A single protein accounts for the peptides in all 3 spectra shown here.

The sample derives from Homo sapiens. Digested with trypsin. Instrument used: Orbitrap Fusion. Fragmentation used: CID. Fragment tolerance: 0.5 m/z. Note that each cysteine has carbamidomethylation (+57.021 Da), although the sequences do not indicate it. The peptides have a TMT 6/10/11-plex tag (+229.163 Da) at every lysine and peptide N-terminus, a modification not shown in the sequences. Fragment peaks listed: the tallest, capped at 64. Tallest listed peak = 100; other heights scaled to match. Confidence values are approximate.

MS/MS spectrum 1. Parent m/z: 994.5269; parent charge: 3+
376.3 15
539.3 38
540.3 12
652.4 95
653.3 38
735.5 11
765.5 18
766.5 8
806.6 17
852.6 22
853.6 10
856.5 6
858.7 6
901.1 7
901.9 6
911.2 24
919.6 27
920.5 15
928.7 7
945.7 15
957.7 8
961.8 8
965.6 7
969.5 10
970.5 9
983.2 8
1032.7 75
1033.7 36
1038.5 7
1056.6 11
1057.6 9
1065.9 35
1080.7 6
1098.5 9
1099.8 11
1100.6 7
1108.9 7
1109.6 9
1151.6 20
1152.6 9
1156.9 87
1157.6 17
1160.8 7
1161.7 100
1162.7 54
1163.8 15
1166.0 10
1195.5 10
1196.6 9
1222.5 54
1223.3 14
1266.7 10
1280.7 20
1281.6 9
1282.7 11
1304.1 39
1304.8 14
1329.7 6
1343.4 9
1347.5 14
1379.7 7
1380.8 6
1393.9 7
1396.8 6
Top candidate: YSAAIALLEPAGSEIADDLSILYSNR [firm, 99%]
Peak labels: [(376.3, "y(3)"), (539.3, "y(4)"), (652.4, "y(5)"), (765.5, "y(6)"), (852.6, "y(7)"), (965.6, "y(8)"), (1080.7, "y(9)"), (1195.5, "y(10)"), (1266.7, "y(11)"), (1379.7, "y(12)"), (911.2, "y(17)^2"), (735.5, "b(5)"), (806.6, "b(6)"), (919.6, "b(7)"), (1032.7, "b(8)"), (1161.7, "b(9)"), (1329.7, "b(11)"), (858.7, "b(15)^2"), (1065.9, "b(19)^2"), (1166.0, "b(21)^2"), (1222.5, "b(22)^2"), (1304.1, "b(23)^2"), (1347.5, "b(24)^2"), (1156.9, "b(21)-H2O^2"), (540.3, "y(4) M+1"), (653.3, "y(5) M+1"), (766.5, "y(6) M+1"), (853.6, "y(7) M+1"), (920.5, "b(7) M+1"), (1033.7, "b(8) M+1"), (1162.7, "b(9) M+1"), (1196.6, "y(10) M+1"), (1380.8, "y(12) M+1")]

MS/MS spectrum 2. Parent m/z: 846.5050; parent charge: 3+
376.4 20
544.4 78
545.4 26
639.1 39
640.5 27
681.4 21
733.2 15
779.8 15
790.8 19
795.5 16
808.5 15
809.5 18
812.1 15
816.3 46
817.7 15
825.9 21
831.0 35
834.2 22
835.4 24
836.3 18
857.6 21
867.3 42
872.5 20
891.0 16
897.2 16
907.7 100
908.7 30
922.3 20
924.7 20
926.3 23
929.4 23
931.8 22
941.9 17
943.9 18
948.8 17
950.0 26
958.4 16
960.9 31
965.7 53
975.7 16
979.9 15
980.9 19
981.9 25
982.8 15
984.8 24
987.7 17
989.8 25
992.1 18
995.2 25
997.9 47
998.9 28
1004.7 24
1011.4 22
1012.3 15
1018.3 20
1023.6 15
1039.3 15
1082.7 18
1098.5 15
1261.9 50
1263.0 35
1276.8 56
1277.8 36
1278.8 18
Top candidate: LSPIPAVPASVPLQAWHPAK [firm, 99%]
Peak labels: [(376.4, "y(1)"), (544.4, "y(3)"), (681.4, "y(4)"), (1276.8, "y(9)"), (639.1, "y(9)^2"), (816.3, "y(13)^2"), (950.0, "y(16)^2"), (1098.5, "y(19)^2"), (640.5, "b(4)"), (907.7, "b(7)"), (1004.7, "b(8)"), (1261.9, "b(11)"), (929.4, "b(16)^2"), (997.9, "b(17)^2"), (545.4, "y(3) M+1"), (908.7, "b(7) M+1"), (1263.0, "b(11) M+1"), (1277.8, "y(9) M+1")]

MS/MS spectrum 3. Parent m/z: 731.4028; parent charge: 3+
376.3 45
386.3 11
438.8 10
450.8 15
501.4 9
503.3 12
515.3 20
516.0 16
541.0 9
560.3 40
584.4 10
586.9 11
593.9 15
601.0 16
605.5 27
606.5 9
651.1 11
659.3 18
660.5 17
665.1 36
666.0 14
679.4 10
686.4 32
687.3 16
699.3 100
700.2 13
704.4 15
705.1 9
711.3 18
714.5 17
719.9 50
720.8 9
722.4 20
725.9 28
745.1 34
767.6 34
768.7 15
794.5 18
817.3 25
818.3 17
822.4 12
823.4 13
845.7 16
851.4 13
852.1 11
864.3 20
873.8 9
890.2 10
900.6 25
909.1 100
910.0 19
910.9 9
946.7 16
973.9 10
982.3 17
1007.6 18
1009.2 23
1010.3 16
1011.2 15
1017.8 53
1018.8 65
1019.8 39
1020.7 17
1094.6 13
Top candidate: ALKEEGNQCVNDK [firm, 99%]
Peak labels: [(376.3, "y(1)"), (605.5, "y(3)"), (704.4, "y(4)"), (864.3, "y(5)"), (711.3, "y(10)^2"), (890.2, "y(11)^2"), (946.7, "y(12)^2"), (900.6, "b(4)"), (450.8, "b(4)^2"), (601.0, "b(7)^2"), (665.1, "b(8)^2"), (745.1, "b(9)^2"), (794.5, "b(10)^2"), (909.1, "b(12)^2"), (386.3, "a(2) or b(3)^2"), (606.5, "y(3) M+1")]

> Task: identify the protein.
Sperm-associated antigen 1 (SPAG1, Q07617).

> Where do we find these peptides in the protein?
YSAAIALLEPAGSEIADDLSILYSNR (468-493), LSPIPAVPASVPLQAWHPAK (580-599), ALKEEGNQCVNDK (625-637).

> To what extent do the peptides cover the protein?
Covered: 59 of 926 residues = 6%.